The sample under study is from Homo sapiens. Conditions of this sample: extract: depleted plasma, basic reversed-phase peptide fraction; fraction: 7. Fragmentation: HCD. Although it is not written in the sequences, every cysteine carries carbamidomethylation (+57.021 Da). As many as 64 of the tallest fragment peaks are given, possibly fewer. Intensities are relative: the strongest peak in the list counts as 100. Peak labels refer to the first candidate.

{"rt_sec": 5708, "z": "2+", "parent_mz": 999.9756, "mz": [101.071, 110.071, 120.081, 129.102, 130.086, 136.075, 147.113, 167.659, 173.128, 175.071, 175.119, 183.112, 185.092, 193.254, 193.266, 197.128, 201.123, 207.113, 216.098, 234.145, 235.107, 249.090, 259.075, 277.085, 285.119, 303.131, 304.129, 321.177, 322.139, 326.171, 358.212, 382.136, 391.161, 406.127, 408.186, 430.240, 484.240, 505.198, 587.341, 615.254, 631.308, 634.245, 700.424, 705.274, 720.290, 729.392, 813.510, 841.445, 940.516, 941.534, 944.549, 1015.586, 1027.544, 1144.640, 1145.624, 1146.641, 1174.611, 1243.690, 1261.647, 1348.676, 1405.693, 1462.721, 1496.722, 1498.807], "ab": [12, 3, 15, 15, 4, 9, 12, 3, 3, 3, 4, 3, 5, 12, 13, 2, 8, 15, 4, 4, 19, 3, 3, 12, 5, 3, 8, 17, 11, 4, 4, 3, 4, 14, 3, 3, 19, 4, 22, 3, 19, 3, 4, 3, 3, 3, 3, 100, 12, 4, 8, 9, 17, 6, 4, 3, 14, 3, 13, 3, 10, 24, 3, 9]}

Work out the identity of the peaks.
y1 +K = 147.113; y2 +S = 234.145; y3 +S = 321.177; y4 +Y = 484.240; y5 +F = 631.308; y7 +PI = 841.445; y8 +V = 940.516; y9 +S = 1027.544; y10 +F = 1174.611; y11 +S = 1261.647; y12 +S = 1348.676; y13 +G = 1405.693; y14 +G = 1462.721; b2 +SF = 235.107; b3 +S = 322.139; y1-18 = 129.102; y1-17 = 130.086; b3-18 = 304.129; b4-18 = 391.161; b7-17 = 634.245; b8-18 = 720.290; a2 = 207.113; int. SS = 175.071; int. VP = 197.128; int. SQ = 216.098; int. SSQ-18 = 285.119; int. SSQ = 303.131; int. PIF = 358.212; imm Q = 101.071; imm F = 120.081; imm Y = 136.075

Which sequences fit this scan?
SFSSQGGSSFSVPIFYSSK
Match confidence: 99%
Other contenders: -

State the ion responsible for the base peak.
Ion: y7. m/z: 841.445. Corresponds to the last 7 residues (PIFYSSK), charge 1+.